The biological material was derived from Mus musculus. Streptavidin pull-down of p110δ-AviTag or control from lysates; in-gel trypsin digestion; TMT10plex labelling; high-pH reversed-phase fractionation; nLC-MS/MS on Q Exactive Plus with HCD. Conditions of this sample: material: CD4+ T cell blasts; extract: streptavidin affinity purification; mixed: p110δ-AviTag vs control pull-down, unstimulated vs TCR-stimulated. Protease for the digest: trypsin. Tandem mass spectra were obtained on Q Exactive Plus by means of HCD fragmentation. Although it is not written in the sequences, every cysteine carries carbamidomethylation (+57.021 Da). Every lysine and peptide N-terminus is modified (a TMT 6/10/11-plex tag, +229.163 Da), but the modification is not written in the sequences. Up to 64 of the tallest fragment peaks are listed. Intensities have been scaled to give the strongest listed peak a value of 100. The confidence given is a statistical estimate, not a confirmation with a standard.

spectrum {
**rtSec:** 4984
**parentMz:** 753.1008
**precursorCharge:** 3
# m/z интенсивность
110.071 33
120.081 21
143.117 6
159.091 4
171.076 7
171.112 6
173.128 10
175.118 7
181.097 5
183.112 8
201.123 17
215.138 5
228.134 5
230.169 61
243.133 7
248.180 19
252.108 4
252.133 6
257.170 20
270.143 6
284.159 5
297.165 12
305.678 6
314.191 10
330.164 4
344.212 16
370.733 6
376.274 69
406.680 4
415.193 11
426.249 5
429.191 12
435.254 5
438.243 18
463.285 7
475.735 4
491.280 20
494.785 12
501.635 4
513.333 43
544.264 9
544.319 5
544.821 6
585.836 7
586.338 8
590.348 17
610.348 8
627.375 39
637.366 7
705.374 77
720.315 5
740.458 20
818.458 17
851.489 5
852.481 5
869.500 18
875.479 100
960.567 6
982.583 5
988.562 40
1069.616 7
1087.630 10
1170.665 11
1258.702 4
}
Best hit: NFVDIGIVTSIEINHK
ID confidence: 99%
Also possible: nothing close
Mods: only the fixed ones; Share of listed intensity explained: 82%; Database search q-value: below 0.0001; Source protein: Eukaryotic translation initiation factor 5B (Eif5b, Q05D44); Position in protein: 1127-1142; Protein's organism: Mus musculus
Assigned peaks: 376.274 [y1], 513.333 [y2], 257.170 [y2^2+], 627.375 [y3], 314.191 [y3^2+], 740.458 [y4], 370.733 [y4^2+], 869.500 [y5], 435.254 [y5^2+], 982.583 [y6], 1069.616 [y7], 1170.665 [y8], 585.836 [y8^2+], 344.212 [b1], 491.280 [b2], 590.348 [b3], 705.374 [b4], 818.458 [b5], 875.479 [b6], 988.562 [b7], 1087.630 [b8], 610.348 [y3-NH3], 305.678 [y3-NH3^2+], 851.489 [y5-H2O], 852.481 [y5-NH3], 426.249 [y5-H2O^2+], 463.285 [a2], 960.567 [a7], 143.117 [IG-CO internal], 171.112 [IG internal], 173.128 [VT-CO internal], 183.112 [VT-H2O internal], 201.123 [VT internal], 215.138 [IE-CO internal], 228.134 [IN internal], 243.133 [IE internal], 252.108 [NH internal], 330.164 [SIE internal], 110.071 [immonium H], 120.081 [immonium F], 230.169 [whole tag], 586.338 [y8^2+ isotope]